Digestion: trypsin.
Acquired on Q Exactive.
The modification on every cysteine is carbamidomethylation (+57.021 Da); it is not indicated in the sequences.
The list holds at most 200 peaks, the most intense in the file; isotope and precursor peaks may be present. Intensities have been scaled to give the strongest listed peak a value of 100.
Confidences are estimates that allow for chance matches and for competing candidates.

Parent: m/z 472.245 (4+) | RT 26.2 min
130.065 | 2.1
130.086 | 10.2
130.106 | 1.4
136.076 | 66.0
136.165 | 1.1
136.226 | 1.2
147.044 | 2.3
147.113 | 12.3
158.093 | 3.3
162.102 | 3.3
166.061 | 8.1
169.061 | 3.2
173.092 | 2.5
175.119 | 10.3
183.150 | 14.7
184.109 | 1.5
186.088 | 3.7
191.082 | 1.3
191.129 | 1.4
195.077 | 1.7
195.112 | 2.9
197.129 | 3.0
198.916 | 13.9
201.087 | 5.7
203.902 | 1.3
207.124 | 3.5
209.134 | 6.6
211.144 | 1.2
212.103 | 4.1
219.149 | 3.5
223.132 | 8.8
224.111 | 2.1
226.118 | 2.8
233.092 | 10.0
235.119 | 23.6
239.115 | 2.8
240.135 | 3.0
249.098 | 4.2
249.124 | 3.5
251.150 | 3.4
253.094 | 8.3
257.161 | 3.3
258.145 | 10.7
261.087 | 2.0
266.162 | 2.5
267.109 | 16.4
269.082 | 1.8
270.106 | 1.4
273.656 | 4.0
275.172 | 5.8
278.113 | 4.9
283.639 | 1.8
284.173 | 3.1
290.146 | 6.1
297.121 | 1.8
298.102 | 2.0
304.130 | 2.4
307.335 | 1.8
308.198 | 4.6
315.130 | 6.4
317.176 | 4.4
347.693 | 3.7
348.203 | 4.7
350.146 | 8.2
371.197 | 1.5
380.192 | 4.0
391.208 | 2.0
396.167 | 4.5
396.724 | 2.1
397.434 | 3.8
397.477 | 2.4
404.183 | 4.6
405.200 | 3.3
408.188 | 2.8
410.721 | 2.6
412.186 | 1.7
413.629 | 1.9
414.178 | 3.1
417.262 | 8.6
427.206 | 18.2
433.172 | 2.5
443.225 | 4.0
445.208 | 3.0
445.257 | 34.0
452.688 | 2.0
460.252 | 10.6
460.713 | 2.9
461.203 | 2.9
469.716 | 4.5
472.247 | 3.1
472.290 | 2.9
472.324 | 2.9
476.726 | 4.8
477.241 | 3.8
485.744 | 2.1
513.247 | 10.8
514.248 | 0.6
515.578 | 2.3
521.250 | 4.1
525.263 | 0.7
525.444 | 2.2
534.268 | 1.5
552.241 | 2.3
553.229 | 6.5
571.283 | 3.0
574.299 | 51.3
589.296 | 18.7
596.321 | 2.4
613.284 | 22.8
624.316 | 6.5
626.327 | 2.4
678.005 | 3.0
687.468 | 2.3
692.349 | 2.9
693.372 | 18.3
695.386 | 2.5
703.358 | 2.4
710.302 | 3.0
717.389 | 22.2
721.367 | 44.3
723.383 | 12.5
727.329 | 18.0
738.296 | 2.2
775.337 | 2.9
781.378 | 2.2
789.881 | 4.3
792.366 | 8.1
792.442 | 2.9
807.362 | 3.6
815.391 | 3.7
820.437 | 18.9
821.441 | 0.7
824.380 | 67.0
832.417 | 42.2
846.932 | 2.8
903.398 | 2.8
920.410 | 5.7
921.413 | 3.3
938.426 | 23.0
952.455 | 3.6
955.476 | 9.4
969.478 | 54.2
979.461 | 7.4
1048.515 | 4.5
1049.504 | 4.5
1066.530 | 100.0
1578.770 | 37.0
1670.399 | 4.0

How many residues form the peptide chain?
Number of residues: 16.

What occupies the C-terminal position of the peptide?
The residue is lysine (K).

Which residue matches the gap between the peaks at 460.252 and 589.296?
Gap of 129.044 observed, consistent with residue mass 129.043 for glutamate (E).

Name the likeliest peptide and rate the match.
PPLHEFVPHDKEGQQK, probability 0.99

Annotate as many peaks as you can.
y_1+ 147.113, y_2+ 275.172, y_4+ 460.252, y_5+ 589.296, y_6+ 717.389, y_7+ 832.417, y_8+ 969.478, y_9+ 1066.530, y_13+ 1578.770, y_13++ 789.881, b_2+ 195.112, b_3+ 308.198, b_4+ 445.257, b_4++ 223.132, b_5+ 574.299, b_6+ 721.367, b_7+ 820.437, b_7++ 410.721, y_1-NH3+ 130.086, y_2-H2O+ 257.161, y_2-NH3+ 258.145, y_4-NH3+ 443.225, y_5-H2O+ 571.283, y_7-NH3+ 815.391, y_8-NH3+ 952.455, y_8-NH3++ 476.726, y_9-H2O+ 1048.515, y_9-NH3+ 1049.504, y_13-NH3++ 781.378, b_6-H2O+ 703.358, a_4+ 417.262, a_6+ 693.372, a_7+ 792.442, precursor++++ 472.247, GQ-CO internal 158.093, PL-CO internal 183.150, GQ internal 186.088, VP internal 197.129, PH-CO internal 207.124, PL internal 211.144, PH internal 235.119, HE-CO internal 239.115, HE-H2O internal 249.098, LH internal 251.150, HD internal 253.094, HE internal 267.109, EGQ-H2O internal 297.121, EGQ internal 315.130, PLH internal 348.203, PHD internal 350.146, LHE internal 380.192, HEF-H2O internal 396.167, HEF internal 414.178, HEFV internal 513.247, PLHEF internal 624.316, PLHEFV internal 723.383, HEFV internal iso1 514.248, b_7+ iso1 821.441

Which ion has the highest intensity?
m/z 1066.530 represents y_9+, namely the last 9 residues (PHDKEGQQK), charge 1+.

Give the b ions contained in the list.
b2, b3, b4, b5, b6 and b7.

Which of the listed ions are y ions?
y1, y2, y4, y5, y6, y7, y8, y9 and y13.

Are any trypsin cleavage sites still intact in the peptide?
Missed cleavage count: 1; located after K11.